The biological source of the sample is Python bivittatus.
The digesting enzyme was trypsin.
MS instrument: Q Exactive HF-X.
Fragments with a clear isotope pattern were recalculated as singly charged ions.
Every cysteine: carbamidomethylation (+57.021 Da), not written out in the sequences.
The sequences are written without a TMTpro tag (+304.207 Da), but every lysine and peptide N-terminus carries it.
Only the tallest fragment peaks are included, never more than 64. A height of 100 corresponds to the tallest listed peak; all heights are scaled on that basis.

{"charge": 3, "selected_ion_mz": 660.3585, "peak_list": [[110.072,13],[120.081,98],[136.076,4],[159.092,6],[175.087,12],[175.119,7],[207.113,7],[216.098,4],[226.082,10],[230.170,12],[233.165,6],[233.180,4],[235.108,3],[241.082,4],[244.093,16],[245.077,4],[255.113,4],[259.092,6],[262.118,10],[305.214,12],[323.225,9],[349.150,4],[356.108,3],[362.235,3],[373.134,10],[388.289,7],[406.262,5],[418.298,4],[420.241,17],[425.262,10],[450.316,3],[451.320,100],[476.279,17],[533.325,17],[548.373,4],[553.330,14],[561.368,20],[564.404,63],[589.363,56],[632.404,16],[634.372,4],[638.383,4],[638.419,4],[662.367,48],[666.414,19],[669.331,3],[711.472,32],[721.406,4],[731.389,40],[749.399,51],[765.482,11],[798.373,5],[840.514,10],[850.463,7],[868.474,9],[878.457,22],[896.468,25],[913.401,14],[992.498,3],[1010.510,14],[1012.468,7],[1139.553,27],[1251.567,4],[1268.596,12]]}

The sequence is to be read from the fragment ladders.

Precursor m/z = 660.3585, charge = 3+, neutral mass = 1978.054 Da.

y ladder, read from the C-terminal end, beginning with water plus a proton (19.018):
y1 451.320: +432.302 = K(+304.21)
y2 564.404: +113.084 = L/I
y3 711.472: +147.068 = F
y4 840.514: +129.042 = E
Intact peptide (MH+) less the final y ion: 1138.55 = a gap, not read here

b series, N-terminal residue first, counted from a proton (1.007):
b1 420.241: +419.234 = D with the terminal +304.21
b2 533.325: +113.084 = L/I
b3 662.367: +129.042 = E
b4 749.399: +87.032 = S
b5 896.468: +147.069 = F
b6 1010.510: +114.042 = N
b7 1139.553: +129.043 = E
b8 1268.596: +129.043 = E
From the end of the b ladder to the whole peptide (MH+, less water): 692.45 = a gap, not read here

The spectrum matches DLESFNEEFLK, whose calculated mass is 1978.054 Da. Caveat: nothing in these steps tells L from I.

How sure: 99%
Peak identities: 451.320: y1, 120.081: imm(F), 564.404: y2, 749.399: b4, 662.367: b3, 731.389: b4-H2O, 711.472: y3, 1139.553: b7, 896.468: b5, 878.457: b5-H2O, 420.241: b1, 476.279: y5-H2O 2+, 533.325: b2, 244.093: NE internal, 1010.510: b6, 1268.596: b8, 305.214: whole tag, 373.134: NEE internal, 262.118: FN internal, 840.514: y4, 226.082: NE-H2O internal, 868.474: a5, 207.113: SF-CO internal, 259.092: EE internal, 1251.567: b8-NH3, 634.372: a3, 349.150: SFN internal, 241.082: EE-H2O internal, 721.406: a4, 216.098: NE-CO internal, 235.108: SF internal, 992.498: b6-H2O